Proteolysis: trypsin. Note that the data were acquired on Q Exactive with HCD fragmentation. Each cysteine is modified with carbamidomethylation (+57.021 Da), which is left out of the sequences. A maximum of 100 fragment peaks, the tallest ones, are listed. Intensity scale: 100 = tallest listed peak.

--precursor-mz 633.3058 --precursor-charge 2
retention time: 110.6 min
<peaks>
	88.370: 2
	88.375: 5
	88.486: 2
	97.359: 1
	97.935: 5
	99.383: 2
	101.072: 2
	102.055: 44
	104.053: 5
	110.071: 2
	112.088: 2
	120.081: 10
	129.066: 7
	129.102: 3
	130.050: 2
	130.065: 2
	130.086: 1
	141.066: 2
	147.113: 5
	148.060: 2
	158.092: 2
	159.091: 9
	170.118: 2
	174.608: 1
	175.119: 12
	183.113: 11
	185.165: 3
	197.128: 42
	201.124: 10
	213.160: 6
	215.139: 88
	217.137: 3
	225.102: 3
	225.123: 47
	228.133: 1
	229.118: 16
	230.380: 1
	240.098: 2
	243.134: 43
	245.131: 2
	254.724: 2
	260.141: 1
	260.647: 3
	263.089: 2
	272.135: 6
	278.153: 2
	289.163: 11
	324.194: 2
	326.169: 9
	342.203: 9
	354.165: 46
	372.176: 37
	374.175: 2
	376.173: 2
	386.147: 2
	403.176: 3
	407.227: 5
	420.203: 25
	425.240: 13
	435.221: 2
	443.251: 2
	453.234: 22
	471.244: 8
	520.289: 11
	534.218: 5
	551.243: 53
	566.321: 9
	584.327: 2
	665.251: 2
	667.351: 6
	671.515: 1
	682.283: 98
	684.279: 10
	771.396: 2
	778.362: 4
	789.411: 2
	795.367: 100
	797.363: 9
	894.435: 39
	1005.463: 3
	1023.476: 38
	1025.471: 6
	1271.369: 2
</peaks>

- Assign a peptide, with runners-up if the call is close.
  ELEVLMMMNR
Posterior probability: 0.99
Not ruled out: none close

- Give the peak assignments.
  a1 at 102.06 | immonium M at 104.05 | immonium R-NH3 at 112.09 | y1-NH3 at 158.09 | y1 at 175.12 | int VL-CO at 185.17 | int EV-CO at 201.12 | int VL at 213.16 | a2 at 215.14 | int LM-CO at 217.14 | b2-H2O at 225.12 | int EV at 229.12 | b2 at 243.13 | int LM at 245.13 | int MM at 263.09 | y2-NH3 at 272.14 | y2 at 289.16 | int LEV-H2O at 324.19 | int LEV at 342.20 | b3-H2O at 354.17 | b3 at 372.18 | int LMM at 376.17 | y3-NH3 at 403.18 | y3 at 420.20 | a4 at 443.25 | b4-H2O at 453.23 | b4 at 471.24 | y4-NH3 at 534.22 | y4 at 551.24 | b5-H2O at 566.32 | b5 at 584.33 | y5-NH3 at 665.25 | y5 at 682.28 | y6 at 795.37 | y7 at 894.44 | y8-H2O at 1005.46 | y8 at 1023.48

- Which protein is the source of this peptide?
  60S ribosomal protein L32 (NEMVEDRAFT_v1g240738, A7RU93), residues 82 to 91.

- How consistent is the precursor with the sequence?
  Expected m/z 633.3062; deviation -0.6 ppm.

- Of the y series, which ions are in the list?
  y1, y2, y3, y4, y5, y6, y7 and y8.